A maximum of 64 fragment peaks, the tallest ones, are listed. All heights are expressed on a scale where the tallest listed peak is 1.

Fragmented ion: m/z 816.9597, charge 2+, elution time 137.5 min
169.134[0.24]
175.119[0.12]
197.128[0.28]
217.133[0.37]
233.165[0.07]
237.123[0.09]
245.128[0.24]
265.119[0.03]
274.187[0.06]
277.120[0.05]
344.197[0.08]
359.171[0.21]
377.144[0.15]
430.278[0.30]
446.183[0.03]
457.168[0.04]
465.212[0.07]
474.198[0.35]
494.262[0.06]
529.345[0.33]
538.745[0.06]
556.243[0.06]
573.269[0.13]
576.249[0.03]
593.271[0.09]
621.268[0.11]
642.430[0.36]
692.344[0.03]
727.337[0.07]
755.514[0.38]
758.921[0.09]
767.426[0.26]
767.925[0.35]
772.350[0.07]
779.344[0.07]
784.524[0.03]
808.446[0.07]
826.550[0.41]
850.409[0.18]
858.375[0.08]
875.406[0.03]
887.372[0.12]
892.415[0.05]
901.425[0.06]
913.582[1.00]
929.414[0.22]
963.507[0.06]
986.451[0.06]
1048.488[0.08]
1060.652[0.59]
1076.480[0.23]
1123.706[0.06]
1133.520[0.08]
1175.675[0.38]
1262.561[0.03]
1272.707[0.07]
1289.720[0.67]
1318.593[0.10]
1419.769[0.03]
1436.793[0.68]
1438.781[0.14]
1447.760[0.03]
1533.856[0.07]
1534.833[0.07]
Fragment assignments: 175.119 y1 +R | 274.187 y2 +V | 430.278 y4 +GV | 529.345 y5 +V | 642.430 y6 +I | 755.514 y7 +L | 826.550 y8 +A | 913.582 y9 +S | 1060.652 y10 +F | 1175.675 y11 +D | 1289.720 y12 +N | 1436.793 y13 +F | 1533.856 y14 +P | 767.426 y14(2+) | 197.128 b2 +VP | 344.197 b3 +F | 573.269 b5 +ND | 1419.769 y13-NH3 | 556.243 b5-NH3 | 169.134 a2 | 808.446 p-NH3(2+) | 217.133 int. PF-CO | 245.128 int. PF | 359.171 int. PFN | 377.144 int. FND | 474.198 int. PFND | 621.268 int. PFNDF | 767.925 y14(2+) M+1
Best match: VPFNDFSALIVGVVR (confidence 0.99)
Modified residues: none; Chemical formula: C77H121N19O20; Calculated monoisotopic mass: 1631.9035 Da; Precursor mass error: +0.8 ppm; Matched intensity: 75%; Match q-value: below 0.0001; Protein match: Uncharacterized protein (B9G79_06585, A0A1Z3ND78); Protein's organism: Bdellovibrio bacteriovorus
Likely interfering peptide: RPGDTAEMAFLEFVDYDFEAK (3+, m/z 817.71): 494.262 y4 | 727.337 b7 | 772.350 y6 | 858.375 b8 | 929.414 b9 | 986.451 y8 | 1076.480 b10 | 1133.520 y9 | 1262.561 y10

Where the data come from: Sample conditions: organism: Bdellovibrio bacteriovorus; material: cells; extract: whole cell extract; method: Q Exactive, HCD, 120 min gradient. Peptides were produced with trypsin as the protease. Note that fragmentation was by HCD.